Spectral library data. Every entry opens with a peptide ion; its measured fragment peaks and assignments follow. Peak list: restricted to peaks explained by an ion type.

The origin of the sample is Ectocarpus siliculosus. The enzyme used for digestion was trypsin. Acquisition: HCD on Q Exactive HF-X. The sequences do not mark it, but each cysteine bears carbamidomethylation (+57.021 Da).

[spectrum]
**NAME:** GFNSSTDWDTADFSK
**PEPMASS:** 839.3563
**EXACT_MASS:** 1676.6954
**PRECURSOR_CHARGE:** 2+
mass         Abund        Annotation
======================================
120.08       73           immonium F
129.10       36           y1-H2O
130.09       14           y1-NH3
147.11       28           y1
155.08       9            internal TA-H2O
159.09       13           immonium W
173.09       10           internal TA
174.09       15           internal NS-CO
177.10       100          a2
184.07       10           internal NS-H2O
202.08       36           internal NS
205.10       59           b2
207.11       7            internal FS-CO
216.14       7            y2-H2O
234.14       33           y2
235.11       12           internal FS
262.12       13           internal FN
319.14       29           b3
381.21       39           y3
388.16       10           b4-H2O
403.15       9            internal DTAD
406.17       13           b4
496.24       30           y4
567.28       22           y5
668.32       48           y6
783.35       45           y7
969.43       42           y8
1084.46      36           y9
1185.51      41           y10
1272.54      35           y11
1359.57      25           y12
1473.61      9            y13
Probability: 99%

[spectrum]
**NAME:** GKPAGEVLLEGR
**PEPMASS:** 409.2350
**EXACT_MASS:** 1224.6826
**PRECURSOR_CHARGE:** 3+
mass         Abund        Annotation
======================================
86.10        100          immonium L/I
102.06       6            immonium E
158.09       7            y1-NH3
169.10       10           b2-NH3
175.12       28           y1
186.12       16           b2
201.12       13           internal EV-CO
215.11       5            y2-NH3
215.14       13           internal LE-CO
226.12       6            internal PAG
229.12       8            internal EV
232.14       37           y2
237.64       6            y4^2
243.13       7            internal LE
343.17       6            y3-H2O
355.16       31           internal PAGE
361.18       57           y3
454.23       16           internal PAGEV
474.27       77           y4
523.25       6            b6-NH3
540.28       23           b6
567.31       5            internal PAGEVL
587.35       35           y5
639.34       24           b7
752.43       8            b8
Probability: 99%

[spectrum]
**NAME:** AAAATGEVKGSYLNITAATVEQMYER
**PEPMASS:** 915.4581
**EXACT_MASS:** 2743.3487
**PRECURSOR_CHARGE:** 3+
mass         Abund        Annotation
======================================
200.14       12           internal LN-CO
201.12       8            internal TV
214.12       48           b3
226.12       8            internal AAT-H2O
228.13       17           internal LN
244.13       12           internal AAT
257.16       10           a4
285.16       26           b4
304.16       13           y2
368.19       14           b5-H2O
386.20       16           b5
467.23       24           y3
554.26       8            b7-H2O
572.27       14           b7
598.26       21           y4
658.34       12           b14-H2O^2
667.34       29           b14^2
671.34       19           b8
723.88       18           b15^2
726.32       40           y5
765.40       19           b16-H2O^2
765.90       21           b16-NH3^2
774.41       17           b16^2
801.42       12           b17-NH3^2
855.37       100          y6
943.49       12           b11
954.44       60           y7
1055.48      93           y8
1088.54      10           b12-H2O
1106.55      20           b12
1108.52      16           y9-H2O
1126.52      95           y9
1130.57      8            b23-H2O^2
1179.55      13           y10-H2O
1180.56      13           y10-H2O isotope
1197.56      68           y10
1219.64      26           b13
1280.60      14           y11-H2O
1298.61      87           y11
1316.66      9            b14-NH3
1333.68      29           b14
1411.69      11           y12
1446.76      13           b15
Probability: 99%

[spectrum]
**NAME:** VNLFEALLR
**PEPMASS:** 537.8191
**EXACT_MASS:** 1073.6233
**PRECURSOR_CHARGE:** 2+
mass         Abund        Annotation
======================================
86.10        100          immonium L/I
120.08       69           immonium F
175.12       18           y1
186.12       11           a2
197.09       13           b2-NH3
214.12       83           b2
327.20       10           b3
472.32       19           y4
601.37       40           y5
748.44       41           y6
861.52       27           y7
975.56       9            y8
Probability: 99%